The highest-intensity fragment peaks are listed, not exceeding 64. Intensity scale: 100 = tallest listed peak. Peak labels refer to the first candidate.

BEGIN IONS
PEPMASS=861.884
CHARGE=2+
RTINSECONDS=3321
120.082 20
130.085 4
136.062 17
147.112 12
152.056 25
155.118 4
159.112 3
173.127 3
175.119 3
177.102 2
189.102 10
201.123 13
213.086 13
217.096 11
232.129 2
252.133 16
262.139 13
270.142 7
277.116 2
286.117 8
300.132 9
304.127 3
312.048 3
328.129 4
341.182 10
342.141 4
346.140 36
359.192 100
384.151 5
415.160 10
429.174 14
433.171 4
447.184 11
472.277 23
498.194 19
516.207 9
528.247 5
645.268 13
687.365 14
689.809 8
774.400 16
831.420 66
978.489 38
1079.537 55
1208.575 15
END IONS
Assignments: imm F at 120.082; y1-NH3 at 130.085; y1 at 147.112; a2 at 173.127; b2 at 201.123; PD internal at 213.086; y2 at 262.139; b3-H3PO4 at 270.142; FE internal at 277.116; y3-H2O at 341.182; y3 at 359.192; y4 at 472.277; y6 at 687.365; y7 at 774.400; y8 at 831.420; y9 at 978.489; y10 at 1079.537; y11 at 1208.575
Match: ISS(+79.97)FETFGSSQLPDK (95%); alternatively IS(+79.97)SFETFGSSQLPDK (5%)
Mods: phosphorylation on S3; Formula: C73H112N17O29P; Theoretical neutral mass: 1721.7549 Da; Backbone bonds with an ion: 11 of 14; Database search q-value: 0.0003; Protein match: Pro-interleukin-16 (IL16, Q14005); Location: 843-857; Residues whose order the peaks leave open: I1-S2, S3-F4, S10-Q11

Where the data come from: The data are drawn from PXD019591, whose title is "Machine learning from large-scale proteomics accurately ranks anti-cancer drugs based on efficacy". Sample organism: Homo sapiens. Cleavage enzyme: trypsin. The spectra were recorded on Q Exactive Plus.